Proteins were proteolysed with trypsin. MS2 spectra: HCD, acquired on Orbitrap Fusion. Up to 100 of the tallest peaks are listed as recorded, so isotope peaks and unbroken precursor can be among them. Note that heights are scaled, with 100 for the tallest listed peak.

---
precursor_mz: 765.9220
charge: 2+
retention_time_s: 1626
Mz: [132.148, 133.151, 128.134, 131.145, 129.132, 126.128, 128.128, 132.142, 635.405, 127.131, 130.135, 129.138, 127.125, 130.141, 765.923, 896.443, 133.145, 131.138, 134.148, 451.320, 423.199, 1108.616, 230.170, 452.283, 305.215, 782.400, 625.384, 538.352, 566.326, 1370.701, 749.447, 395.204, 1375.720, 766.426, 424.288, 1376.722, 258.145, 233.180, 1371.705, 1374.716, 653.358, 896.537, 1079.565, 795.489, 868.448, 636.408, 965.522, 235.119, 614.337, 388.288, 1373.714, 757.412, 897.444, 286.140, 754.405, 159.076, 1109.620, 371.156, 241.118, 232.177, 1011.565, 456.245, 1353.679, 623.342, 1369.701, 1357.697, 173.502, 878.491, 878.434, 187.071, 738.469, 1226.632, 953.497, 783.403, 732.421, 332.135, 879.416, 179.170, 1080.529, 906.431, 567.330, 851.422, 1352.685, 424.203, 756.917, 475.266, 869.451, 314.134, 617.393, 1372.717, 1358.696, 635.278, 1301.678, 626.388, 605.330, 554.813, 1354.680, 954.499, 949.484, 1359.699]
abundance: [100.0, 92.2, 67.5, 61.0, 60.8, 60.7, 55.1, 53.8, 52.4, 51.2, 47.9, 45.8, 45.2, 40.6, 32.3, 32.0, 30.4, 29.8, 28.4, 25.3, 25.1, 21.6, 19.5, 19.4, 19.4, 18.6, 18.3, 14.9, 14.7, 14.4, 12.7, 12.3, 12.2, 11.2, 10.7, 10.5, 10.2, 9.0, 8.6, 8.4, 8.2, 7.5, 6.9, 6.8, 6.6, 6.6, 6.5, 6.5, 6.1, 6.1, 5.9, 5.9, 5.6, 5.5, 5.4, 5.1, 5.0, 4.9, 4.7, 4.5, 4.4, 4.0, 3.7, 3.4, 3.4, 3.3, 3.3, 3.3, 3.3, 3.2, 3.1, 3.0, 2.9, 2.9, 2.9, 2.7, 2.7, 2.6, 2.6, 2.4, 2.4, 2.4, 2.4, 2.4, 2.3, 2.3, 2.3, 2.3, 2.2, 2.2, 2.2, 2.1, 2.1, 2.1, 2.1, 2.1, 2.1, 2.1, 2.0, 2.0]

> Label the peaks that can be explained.
451.320 [y(1)]; 538.352 [y(2)]; 635.405 [y(3)]; 749.447 [y(4)]; 878.491 [y(5)]; 965.522 [y(6)]; 1079.565 [y(7)]; 452.283 [b(1)]; 566.326 [b(2)]; 653.358 [b(3)]; 782.400 [b(4)]; 896.443 [b(5)]; 1080.529 [b(7)]; 617.393 [y(3)-H2O]; 732.421 [y(4)-NH3]; 878.434 [b(5)-H2O]; 879.416 [b(5)-NH3]; 424.288 [a(1)]; 754.405 [a(4)]; 868.448 [a(5)]; 756.917 [p-H2O²⁺]; 757.412 [p-NH3²⁺]; 765.923 [p²⁺]; 305.215 [cleaved tag]; 126.128 [tag reporter]; 127.125 [tag reporter]; 127.131 [tag reporter]; 128.128 [tag reporter]; 128.134 [tag reporter]; 129.132 [tag reporter]; 129.138 [tag reporter]; 130.135 [tag reporter]; 130.141 [tag reporter]; 131.138 [tag reporter]; 131.145 [tag reporter]; 132.142 [tag reporter]; 132.148 [tag reporter]; 133.145 [tag reporter]; 133.151 [tag reporter]; 134.148 [tag reporter]; 567.330 [b(2) M+1]; 636.408 [y(3) M+1]; 766.426 [p²⁺ M+1]; 783.403 [b(4) M+1]; 869.451 [a(5) M+1]; 897.444 [b(5) M+1]

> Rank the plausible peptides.
(tmtpro)-FNSENPSK(tmtpro)
Confidence: 99%